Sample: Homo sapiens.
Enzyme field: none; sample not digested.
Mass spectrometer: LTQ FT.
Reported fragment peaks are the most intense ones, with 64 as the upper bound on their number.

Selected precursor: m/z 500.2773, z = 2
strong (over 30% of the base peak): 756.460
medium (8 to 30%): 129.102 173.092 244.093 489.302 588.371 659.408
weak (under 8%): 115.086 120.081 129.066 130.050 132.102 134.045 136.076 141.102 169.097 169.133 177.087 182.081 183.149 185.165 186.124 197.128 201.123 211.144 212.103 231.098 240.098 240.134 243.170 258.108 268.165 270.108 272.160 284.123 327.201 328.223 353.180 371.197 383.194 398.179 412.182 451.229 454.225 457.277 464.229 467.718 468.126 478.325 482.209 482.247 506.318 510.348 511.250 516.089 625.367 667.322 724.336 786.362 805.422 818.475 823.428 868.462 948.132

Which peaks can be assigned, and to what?
y1 +L (132.102), y5 (489.302), y6 +V (588.371), y7 +A (659.408), y8 +P (756.460), b2 +AG (129.066), b3 +D (244.093), b5 +PA (412.182), b6 +V (511.250), internal PA-CO (141.102), internal PA (169.097), internal TA (173.092), internal GK (186.124), internal PAV (268.165), internal GDP (270.108), internal DPA (284.123), internal DPAV (383.194)

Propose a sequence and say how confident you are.
AGDPAVGKTAL, 0.99

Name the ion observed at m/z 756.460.
What appears at m/z 756.460 is y8, namely the last 8 residues (PAVGKTAL), charge 1+.

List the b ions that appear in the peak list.
b2, b3, b5 and b6.

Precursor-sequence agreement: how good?
Error +0.4 ppm vs. calculated m/z 500.2771.

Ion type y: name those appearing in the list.
y1, y5, y6, y7 and y8.